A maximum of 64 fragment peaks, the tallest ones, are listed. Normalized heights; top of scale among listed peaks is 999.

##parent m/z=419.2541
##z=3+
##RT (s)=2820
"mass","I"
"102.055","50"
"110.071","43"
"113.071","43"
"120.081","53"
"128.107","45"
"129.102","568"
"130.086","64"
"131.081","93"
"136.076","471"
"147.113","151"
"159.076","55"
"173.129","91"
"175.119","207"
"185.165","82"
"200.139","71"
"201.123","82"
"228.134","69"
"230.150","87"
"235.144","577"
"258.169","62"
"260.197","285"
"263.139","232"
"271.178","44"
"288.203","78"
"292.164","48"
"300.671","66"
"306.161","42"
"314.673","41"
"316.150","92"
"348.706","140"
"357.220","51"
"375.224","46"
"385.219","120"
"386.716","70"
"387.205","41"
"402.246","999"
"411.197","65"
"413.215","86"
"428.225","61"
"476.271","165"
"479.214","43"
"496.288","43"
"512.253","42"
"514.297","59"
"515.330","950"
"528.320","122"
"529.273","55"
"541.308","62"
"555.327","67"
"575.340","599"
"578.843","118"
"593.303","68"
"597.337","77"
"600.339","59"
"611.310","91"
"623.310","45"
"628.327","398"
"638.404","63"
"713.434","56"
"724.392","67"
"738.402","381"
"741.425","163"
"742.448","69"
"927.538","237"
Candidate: VTKGGANIINLR (99%)
Chemical formula: C54H98N18O16
Calculated monoisotopic mass: 1254.7408 Da
Mass error: -0.3 ppm
Cleavages seen: 9 of 11
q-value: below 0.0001
Interpreted peaks: 173.129 a2, 175.119 y1, 201.123 b2, 258.169 y4²⁺, 271.178 y2-NH3, 288.203 y2, 306.161 b7-NH3²⁺, 314.673 b7²⁺, 385.219 y3-NH3, 402.246 y3, 476.271 b10-NH3²⁺, 496.288 b6-H2O, 514.297 b6, 515.330 y4, 528.320 y10²⁺, 578.843 y11²⁺, 611.310 b7-NH3, 713.434 a8, 724.392 b8-NH3, 741.425 b8, 927.538 y9

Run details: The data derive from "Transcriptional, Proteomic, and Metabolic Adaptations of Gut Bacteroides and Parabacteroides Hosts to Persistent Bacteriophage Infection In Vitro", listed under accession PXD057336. The sample was digested using trypsin. Data were collected with HCD fragmentation on Orbitrap Exploris 480.